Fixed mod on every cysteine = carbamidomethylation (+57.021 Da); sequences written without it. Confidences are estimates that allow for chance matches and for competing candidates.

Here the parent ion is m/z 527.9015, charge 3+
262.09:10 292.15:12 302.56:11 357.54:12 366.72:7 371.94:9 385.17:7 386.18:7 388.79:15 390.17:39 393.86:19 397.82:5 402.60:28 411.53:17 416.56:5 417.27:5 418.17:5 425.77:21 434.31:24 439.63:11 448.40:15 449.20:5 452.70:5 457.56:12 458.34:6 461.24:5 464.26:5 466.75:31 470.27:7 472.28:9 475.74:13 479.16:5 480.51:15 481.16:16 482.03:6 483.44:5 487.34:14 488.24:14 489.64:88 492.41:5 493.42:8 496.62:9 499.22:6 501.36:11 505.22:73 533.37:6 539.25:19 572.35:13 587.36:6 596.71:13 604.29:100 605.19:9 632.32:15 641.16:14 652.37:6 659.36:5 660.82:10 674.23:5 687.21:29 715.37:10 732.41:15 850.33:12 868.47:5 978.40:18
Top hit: NRDEGS[Formyl]YQVDQSR
Probability correct: 80%
Next best: [Formyl]-NRDEGSYQVDQSR (10%)
The doubt is over which residue is modified.
Observed mass: 1580.683 Da
Explained peaks, taking the likeliest candidate: y2 (262.09), y6^2 (366.72), b3 (386.18), y3 (390.17), b7^2 (425.77), y7^2 (448.40), b8^2 (489.64), y4 (505.22), b9^2 (539.25), b5 (572.35), y5-NH3 (587.36), b10^2 (596.71), y5 (604.29), y5 13C (605.19), b11^2 (660.82), b6 (687.21), y6 (732.41), b7 (850.33), b8 (978.40)

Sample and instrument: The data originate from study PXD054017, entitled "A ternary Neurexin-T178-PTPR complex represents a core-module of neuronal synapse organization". Species in the dataset: Mus musculus and Rattus norvegicus. Sample details: material: brain membrane fraction; treatment: affinity purification with anti-NRX1-3; method: Orbitrap Elite, CID top10. The enzyme used for digestion was trypsin. Note that fragmentation was by CID. MS2 resolution: low (0.5 m/z tolerance).